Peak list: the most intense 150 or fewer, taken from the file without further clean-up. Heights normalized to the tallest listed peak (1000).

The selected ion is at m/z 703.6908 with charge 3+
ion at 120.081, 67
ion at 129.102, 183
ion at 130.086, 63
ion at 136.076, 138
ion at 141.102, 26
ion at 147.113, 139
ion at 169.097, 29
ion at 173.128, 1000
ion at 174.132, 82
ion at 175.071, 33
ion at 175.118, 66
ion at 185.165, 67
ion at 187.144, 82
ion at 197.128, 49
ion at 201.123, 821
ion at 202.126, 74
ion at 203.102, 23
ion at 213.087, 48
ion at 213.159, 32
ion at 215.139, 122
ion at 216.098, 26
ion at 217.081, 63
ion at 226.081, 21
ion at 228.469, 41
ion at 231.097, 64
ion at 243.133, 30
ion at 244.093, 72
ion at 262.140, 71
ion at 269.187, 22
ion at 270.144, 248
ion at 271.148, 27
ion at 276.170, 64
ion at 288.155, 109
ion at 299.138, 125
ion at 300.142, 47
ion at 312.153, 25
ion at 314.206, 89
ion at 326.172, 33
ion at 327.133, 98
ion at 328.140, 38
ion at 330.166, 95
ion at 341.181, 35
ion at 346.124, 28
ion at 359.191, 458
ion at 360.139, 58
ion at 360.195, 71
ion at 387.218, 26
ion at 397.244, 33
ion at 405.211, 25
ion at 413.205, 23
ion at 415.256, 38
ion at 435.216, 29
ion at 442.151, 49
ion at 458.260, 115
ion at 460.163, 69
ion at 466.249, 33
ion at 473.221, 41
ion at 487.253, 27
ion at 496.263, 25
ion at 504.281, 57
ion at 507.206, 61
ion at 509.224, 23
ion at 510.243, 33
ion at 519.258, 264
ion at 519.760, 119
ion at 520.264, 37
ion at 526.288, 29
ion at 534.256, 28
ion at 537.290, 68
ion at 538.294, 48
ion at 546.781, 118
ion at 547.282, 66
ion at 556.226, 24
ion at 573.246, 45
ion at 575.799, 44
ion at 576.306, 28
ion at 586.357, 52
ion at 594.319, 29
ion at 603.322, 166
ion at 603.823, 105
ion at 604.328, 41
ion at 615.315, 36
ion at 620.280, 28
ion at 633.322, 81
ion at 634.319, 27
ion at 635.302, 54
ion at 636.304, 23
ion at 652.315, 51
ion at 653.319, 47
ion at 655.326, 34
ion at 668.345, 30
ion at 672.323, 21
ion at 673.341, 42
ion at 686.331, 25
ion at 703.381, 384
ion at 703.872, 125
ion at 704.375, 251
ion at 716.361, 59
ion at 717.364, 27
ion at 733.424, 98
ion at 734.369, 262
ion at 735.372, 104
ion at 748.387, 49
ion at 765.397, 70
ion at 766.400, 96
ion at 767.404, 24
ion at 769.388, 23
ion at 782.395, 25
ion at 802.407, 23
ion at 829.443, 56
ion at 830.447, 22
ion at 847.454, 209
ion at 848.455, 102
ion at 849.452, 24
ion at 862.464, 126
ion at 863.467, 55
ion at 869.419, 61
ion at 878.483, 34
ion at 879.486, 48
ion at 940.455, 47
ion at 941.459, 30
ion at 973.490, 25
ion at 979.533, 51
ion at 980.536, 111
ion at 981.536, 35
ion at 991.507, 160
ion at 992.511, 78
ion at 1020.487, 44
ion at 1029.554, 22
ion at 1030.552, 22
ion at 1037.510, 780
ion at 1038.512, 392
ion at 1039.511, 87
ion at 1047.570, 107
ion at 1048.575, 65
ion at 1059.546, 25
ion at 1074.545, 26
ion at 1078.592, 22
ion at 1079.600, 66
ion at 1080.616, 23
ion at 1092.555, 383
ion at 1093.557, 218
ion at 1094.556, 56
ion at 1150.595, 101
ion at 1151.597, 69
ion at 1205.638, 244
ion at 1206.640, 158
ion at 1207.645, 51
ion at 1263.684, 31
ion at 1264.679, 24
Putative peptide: SSLVNESEIIPASNGHEVAR
Probability correct: 0.99
Modified residues: none
Chemical formula: C88H145N27O33
Precursor error: +0.4 ppm
Matched intensity: 20%
Cleavages seen: 11 of 19
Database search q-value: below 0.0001
From protein: Lymphoid enhancer-binding factor 1 (LEF1, Q9UJU2)
Neutral mass: 2108.051 Da
What each peak is: b2 at 175.071; y1 at 175.118; b3-H2O at 270.144; b3-H2O M+1 at 271.148; b3 at 288.155; b4 at 387.218; y8²⁺ at 435.216; y10²⁺ at 519.258; y10²⁺ M+1 at 519.760; y10²⁺ M+2 at 520.264; y11²⁺ at 575.799; y11²⁺ M+1 at 576.306; y6 at 668.345; y7 at 782.395; y8 at 869.419; y9 at 940.455; y9 M+1 at 941.459; y10-NH3 at 1020.487; y10 at 1037.510; y10 M+1 at 1038.512; y10 M+2 at 1039.511; y11 at 1150.595; y11 M+1 at 1151.597; y12 at 1263.684; y12 M+1 at 1264.679
Further peaks fit a co-eluting peptide: TVITEEFKVPDK (2+, m/z 703.38): y1 at 147.113; b2 at 201.123; y2 at 262.140; b3 at 314.206; y3 at 359.191; b4 at 415.256; y4 at 458.260; y5 at 586.357; b6 at 673.341; y6 at 733.424; y7 at 862.464; y8 at 991.507; b9 at 1047.570; y9 at 1092.555; y10 at 1205.638

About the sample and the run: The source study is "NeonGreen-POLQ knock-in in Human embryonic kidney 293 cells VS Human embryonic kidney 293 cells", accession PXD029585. Source species: Homo sapiens. The sample: strain: HEK-293T; material: nuclear extract; extract: mNeonGreen-Trap immunoprecipitation. The digestion used trypsin. Acquisition: HCD on Orbitrap Exploris 480.